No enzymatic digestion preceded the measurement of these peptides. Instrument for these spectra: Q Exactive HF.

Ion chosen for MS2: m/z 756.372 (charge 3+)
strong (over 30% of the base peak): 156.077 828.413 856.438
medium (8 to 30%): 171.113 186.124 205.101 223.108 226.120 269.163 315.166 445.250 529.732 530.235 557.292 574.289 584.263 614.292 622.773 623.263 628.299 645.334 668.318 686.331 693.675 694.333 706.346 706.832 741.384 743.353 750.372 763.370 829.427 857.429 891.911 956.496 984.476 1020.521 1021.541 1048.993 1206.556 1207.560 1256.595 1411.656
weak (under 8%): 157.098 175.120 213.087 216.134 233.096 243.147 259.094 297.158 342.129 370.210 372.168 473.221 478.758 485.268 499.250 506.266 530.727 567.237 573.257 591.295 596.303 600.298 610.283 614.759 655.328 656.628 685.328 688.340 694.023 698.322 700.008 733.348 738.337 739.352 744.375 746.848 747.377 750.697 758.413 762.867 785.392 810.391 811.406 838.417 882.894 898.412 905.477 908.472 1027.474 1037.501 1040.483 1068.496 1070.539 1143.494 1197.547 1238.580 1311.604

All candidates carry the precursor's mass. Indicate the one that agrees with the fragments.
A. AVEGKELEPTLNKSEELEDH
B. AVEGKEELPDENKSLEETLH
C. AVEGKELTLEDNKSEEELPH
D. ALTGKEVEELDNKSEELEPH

AVEGKEELPDENKSLEETLH, candidate B. Matched fragment ions of the b and y series: 9 for A, 23 for B, 7 for C and 2 for D.

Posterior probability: 0.99
Peak annotations: 156.077 [y1] | 171.113 [b2] | 186.124 [internal GK] | 213.087 [internal PD] | 216.134 [internal KS] | 243.147 [internal NK] | 259.094 [internal EE] | 269.163 [y2] | 315.166 [internal EGK] | 342.129 [internal PDE] | 370.210 [y3] | 473.221 [internal LEET] | 478.758 [y8 2+] | 485.268 [b5] | 499.250 [y4] | 584.263 [internal PDENK] | 591.295 [y10-H2O 2+] | 596.303 [b6-H2O] | 600.298 [y10 2+] | 610.283 [y5-H2O] | 628.299 [y5] | 706.346 [y12 2+] | 741.384 [y6] | 743.353 [b7] | 750.372 [precursor-H2O 3+] | 750.697 [precursor-NH3 3+] | 762.867 [y13 2+] | 763.370 [y13 2+ isotope] | 810.391 [y7-H2O] | 811.406 [b15-H2O 2+] | 828.413 [y7] | 838.417 [b8-H2O] | 856.438 [b8] | 891.911 [y15 2+] | 956.496 [y8] | 984.476 [y17 2+] | 1040.483 [y18-NH3 2+] | 1048.993 [y18 2+] | 1070.539 [y9] | 1197.547 [b11] | 1311.604 [b12] | 1411.656 [y12]